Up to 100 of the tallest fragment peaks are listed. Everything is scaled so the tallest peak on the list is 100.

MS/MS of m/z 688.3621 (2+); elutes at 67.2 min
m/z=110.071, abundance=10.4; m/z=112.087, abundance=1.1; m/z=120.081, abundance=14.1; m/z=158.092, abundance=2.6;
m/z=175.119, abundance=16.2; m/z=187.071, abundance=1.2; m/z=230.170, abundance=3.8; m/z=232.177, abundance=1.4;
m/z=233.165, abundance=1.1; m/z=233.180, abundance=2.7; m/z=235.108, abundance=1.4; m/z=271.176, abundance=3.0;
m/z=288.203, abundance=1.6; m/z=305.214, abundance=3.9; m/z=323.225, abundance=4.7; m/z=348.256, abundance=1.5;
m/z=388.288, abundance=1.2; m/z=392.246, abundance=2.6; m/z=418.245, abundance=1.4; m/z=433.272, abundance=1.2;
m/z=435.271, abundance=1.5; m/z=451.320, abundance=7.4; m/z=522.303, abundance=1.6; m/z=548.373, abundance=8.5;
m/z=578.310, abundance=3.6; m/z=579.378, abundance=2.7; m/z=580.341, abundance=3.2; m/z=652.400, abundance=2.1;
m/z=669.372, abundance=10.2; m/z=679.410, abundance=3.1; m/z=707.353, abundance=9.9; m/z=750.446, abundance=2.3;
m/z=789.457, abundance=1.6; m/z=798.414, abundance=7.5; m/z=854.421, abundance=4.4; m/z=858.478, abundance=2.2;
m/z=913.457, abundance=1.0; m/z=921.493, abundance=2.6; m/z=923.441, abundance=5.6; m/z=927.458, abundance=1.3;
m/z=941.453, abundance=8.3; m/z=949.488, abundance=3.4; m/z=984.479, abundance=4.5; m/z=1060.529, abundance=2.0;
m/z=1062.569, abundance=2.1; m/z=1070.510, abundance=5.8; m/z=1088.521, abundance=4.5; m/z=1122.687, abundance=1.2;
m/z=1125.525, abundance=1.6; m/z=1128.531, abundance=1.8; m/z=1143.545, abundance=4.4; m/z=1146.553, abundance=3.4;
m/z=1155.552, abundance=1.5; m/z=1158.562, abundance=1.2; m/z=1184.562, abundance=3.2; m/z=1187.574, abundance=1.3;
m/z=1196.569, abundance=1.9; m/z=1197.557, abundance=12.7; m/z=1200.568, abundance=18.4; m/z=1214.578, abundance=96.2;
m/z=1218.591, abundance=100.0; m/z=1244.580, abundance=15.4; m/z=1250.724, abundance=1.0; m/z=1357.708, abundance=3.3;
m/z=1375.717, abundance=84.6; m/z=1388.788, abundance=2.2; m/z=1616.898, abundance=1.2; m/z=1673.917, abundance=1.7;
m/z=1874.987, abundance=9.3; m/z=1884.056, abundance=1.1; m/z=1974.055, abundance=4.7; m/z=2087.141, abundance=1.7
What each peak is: {"175.12": "y1 +R", "288.20": "y2 +L", "435.27": "y3 +F", "522.30": "y4 +S", "669.37": "y5 +F", "798.41": "y6 +E", "927.46": "y7 +E", "984.48": "y8 +G", "392.25": "b1 +[TMTpro]-S", "578.31": "b3 +GE", "707.35": "b4 +E", "854.42": "b5 +F", "941.45": "b6 +S", "1088.52": "b7 +F", "158.09": "y1-NH3", "271.18": "y2-NH3", "418.25": "y3-NH3", "923.44": "b6-H2O", "1070.51": "b7-H2O", "913.46": "a6", "1060.53": "a7", "1375.72": "precursor", "112.09": "immonium R-NH3", "120.08": "immonium F", "305.21": "tag ion"}
Top hit: [TMTpro]-SGEEFSFLR
Confidence in the match: 99%
Bond coverage: 8 of 8; Neutral mass: 1374.710 Da; Stretches of unproven order: none

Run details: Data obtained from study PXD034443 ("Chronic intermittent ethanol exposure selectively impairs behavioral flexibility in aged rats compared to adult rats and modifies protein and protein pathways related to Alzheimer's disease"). Sample organism: Rattus norvegicus. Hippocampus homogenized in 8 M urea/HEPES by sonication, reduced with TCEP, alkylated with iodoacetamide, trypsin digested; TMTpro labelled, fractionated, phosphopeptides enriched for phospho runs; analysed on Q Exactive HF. Peptides were produced with trypsin as the protease. Mass spectrometer used: Q Exactive HF.